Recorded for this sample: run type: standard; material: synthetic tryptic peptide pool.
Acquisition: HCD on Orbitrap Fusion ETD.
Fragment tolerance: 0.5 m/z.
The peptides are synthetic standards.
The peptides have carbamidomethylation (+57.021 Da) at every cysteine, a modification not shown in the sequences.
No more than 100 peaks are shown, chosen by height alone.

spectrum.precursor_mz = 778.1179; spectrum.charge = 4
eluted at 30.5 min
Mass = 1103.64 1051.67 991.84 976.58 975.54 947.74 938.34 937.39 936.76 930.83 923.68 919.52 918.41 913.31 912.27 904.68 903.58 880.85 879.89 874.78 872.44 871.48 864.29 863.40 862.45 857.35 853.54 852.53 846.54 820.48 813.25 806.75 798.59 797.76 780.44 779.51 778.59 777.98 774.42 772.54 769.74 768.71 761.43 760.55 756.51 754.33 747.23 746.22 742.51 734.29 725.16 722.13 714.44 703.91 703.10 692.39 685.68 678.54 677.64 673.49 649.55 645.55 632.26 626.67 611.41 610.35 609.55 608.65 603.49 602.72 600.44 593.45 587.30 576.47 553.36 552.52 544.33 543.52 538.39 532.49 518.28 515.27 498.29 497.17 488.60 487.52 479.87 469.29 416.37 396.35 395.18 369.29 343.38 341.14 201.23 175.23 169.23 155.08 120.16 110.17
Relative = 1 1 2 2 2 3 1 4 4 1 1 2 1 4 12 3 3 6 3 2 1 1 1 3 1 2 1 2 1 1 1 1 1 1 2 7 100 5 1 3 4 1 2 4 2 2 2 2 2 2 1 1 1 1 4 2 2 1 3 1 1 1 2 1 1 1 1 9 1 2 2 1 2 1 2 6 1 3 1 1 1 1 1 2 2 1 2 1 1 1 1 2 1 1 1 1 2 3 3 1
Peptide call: QYLHCCLQIAPNQEGM[+15.9949]VQAGGQGHGLAR
Chance of being right: 0.98
Mods: oxidation on M16; Chemical formula: C129H205N43O41S3; Theoretical neutral mass: 3108.4440 Da; Precursor error: -0.5 ppm; Intensity explained: 15%; Neutral mass: 3108.442 Da; Order taken from the database: Q1-C6, N12-Q13, E14-V17, Q18-A19, G20-H24, G25-A27
Assignments:
- immonium H, 110.17
- y1, 175.23
- y4, 416.37
- b8²⁺, 552.52
- y18³⁺ or b9²⁺, 608.65
- y15²⁺, 742.51
- y9, 852.53
- y9+i, 853.54
- b6, 862.45
- y17²⁺, 863.40
- y18²⁺, 912.27
- y19²⁺, 947.74
- b7, 975.54
- y11, 1051.67